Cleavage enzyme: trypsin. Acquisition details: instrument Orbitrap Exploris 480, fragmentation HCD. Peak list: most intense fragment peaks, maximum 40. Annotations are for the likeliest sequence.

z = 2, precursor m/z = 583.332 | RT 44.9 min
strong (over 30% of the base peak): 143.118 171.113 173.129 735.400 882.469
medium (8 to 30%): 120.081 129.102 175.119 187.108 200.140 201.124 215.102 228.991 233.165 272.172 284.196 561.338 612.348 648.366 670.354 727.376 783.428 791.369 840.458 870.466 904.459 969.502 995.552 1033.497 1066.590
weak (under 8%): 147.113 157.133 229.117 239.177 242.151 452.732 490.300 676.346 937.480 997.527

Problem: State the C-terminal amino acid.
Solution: R, that is, arginine.

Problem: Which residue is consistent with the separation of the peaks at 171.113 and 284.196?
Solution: A residue mass of 113.084, that of leucine or isoleucine (L/I), matches the observed gap of 113.083.

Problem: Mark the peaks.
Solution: 120.081 -> F immonium | 143.118 -> a2 | 171.113 -> b2 | 175.119 -> y1 | 284.196 -> b3 | 490.300 -> y4 | 561.338 -> y5 | 648.366 -> y6 | 735.400 -> y7 | 882.469 -> y8 | 995.552 -> y9 | 1066.590 -> y10

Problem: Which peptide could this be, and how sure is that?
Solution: VAIFSSATITR (99%)

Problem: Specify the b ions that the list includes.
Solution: b2 and b3.

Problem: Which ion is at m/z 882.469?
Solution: The ion observed at m/z 882.469 is y8. It represents the last 8 residues (FSSATITR), charge 1+.

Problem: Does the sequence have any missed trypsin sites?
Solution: No, none.

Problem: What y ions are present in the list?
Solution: y1, y4, y5, y6, y7, y8, y9 and y10.